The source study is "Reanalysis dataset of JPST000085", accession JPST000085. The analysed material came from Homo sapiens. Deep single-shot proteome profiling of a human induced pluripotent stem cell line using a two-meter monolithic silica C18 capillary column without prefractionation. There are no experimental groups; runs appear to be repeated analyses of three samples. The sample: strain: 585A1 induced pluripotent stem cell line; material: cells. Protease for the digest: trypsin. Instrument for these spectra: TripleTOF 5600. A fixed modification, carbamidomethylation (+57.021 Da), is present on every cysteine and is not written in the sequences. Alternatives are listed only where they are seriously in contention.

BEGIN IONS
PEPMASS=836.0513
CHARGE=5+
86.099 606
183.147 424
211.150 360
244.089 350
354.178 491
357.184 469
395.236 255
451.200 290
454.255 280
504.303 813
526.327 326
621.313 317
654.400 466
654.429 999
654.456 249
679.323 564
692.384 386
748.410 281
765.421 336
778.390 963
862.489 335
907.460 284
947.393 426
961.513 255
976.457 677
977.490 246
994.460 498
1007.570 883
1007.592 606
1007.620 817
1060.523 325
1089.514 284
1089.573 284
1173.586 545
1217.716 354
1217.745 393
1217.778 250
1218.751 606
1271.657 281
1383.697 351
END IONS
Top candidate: NAQHVEVESIPLPDMPHAPSNILIQDIPLPGAQPPSILK (tentative, 60%)
Fragment assignments: 654.429 [y6]; 778.390 [b7]; 504.303 [y10^2]; 976.457 [b9-H2O]; 86.099 [imm L/I]; 1007.592 [y10]; 679.323 [b6]; 994.460 [b9]; 354.178 [PGAQ internal]; 1217.716 [y12]; 451.200 [b4]; 1089.514 [b10-H2O]; 1089.573 [b30^3]